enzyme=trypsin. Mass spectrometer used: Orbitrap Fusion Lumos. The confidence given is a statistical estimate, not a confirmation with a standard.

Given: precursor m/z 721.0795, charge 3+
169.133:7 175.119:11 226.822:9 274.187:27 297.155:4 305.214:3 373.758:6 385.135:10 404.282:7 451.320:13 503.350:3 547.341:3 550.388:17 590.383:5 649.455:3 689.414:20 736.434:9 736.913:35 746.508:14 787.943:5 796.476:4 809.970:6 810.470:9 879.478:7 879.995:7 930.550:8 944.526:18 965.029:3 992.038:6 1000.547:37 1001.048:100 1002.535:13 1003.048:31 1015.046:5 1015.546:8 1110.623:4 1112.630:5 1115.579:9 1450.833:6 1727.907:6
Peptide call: none found